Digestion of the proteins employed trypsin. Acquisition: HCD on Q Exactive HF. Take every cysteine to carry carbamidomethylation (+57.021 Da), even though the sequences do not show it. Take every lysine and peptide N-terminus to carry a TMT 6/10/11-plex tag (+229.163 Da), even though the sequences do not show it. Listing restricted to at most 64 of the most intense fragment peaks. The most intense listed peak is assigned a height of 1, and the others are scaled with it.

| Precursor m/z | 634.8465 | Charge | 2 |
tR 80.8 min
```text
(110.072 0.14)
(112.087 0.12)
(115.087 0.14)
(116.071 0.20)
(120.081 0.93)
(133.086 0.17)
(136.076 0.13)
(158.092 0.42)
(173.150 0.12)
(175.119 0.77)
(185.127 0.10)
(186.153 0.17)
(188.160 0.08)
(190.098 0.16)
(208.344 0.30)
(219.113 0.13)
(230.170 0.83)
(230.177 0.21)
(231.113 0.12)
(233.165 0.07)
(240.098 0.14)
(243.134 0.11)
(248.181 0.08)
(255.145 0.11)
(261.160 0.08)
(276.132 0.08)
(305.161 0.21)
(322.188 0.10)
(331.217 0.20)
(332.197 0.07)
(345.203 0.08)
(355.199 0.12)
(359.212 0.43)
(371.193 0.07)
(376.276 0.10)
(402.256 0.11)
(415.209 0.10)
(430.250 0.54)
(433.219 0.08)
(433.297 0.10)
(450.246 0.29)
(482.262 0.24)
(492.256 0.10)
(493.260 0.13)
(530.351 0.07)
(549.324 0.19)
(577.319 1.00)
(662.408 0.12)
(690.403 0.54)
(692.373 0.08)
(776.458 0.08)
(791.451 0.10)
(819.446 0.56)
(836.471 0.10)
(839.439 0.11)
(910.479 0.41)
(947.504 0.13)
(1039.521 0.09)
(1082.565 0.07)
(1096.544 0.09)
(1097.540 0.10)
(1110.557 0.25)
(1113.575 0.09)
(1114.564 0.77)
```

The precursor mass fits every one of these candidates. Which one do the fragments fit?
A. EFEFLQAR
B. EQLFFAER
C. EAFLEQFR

(C)
b and y ion matches: 3 for A, 3 for B and 12 for C.

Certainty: almost certain
Assigned peaks:
m/z 112.087: immonium R-NH3
m/z 120.081: immonium F
m/z 158.092: y1-NH3+
m/z 175.119: y1+
m/z 219.113: AF internal
m/z 230.170: intact tag
m/z 233.165: FL-CO internal
m/z 243.134: LE internal
m/z 261.160: FL internal
m/z 276.132: QF internal
m/z 305.161: y2-NH3+
m/z 322.188: y2+
m/z 331.217: a1+
m/z 332.197: AFL internal
m/z 359.212: b1+
m/z 371.193: LEQ internal
m/z 402.256: a2+
m/z 430.250: b2+
m/z 433.219: y3-NH3+
m/z 450.246: y3+
m/z 549.324: a3+
m/z 577.319: b3+
m/z 662.408: a4+
m/z 690.403: b4+
m/z 692.373: y5+
m/z 791.451: a5+
m/z 819.446: b5+
m/z 839.439: y6+
m/z 910.479: y7+
m/z 947.504: b6+